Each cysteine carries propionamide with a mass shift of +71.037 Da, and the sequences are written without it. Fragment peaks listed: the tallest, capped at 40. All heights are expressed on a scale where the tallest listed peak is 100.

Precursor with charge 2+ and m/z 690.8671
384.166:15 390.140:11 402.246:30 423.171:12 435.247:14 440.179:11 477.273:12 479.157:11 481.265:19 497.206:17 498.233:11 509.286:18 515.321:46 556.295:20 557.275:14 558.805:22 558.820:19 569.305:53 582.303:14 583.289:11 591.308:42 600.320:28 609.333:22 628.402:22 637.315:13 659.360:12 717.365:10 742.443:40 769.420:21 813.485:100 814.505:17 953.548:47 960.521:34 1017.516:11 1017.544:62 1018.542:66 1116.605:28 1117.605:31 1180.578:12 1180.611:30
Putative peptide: VTYGM[Oxidation]ANLLTGPK
Probability correct: 99%
Modified residues: oxidation on M5 | Precursor mass error: +5.6 ppm | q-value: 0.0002 | Protein: Synaptic vesicle membrane protein VAT-1 homolog (VAT1, Q99536) | Precursor neutral mass: 1379.720 Da | Residues whose order the peaks leave open: V1-T2, L9-K13
Fragment ions: y5 at 515.321, y6 at 628.402, y7 at 742.443, y8 at 813.485, y10-CH4SO at 953.548, y9 at 960.521, y10 at 1017.544, y10 13C at 1018.542, y11-CH4SO at 1116.605, y11-CH4SO 13C at 1117.605, y11 at 1180.611

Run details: The material is from Homo sapiens. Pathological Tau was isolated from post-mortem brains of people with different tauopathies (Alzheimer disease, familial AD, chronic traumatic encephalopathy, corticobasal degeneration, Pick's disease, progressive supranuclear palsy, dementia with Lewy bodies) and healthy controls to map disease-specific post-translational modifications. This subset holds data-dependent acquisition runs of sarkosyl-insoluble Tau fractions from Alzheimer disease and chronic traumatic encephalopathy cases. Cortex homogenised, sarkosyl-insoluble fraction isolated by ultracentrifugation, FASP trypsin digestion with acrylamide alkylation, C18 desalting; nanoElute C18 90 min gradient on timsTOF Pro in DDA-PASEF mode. Sample conditions: material: cerebral cortex; clinical group: Alzheimer disease; extract: sarkosyl-insoluble fraction. Protease for the digest: trypsin. Data acquired on timsTOF Pro.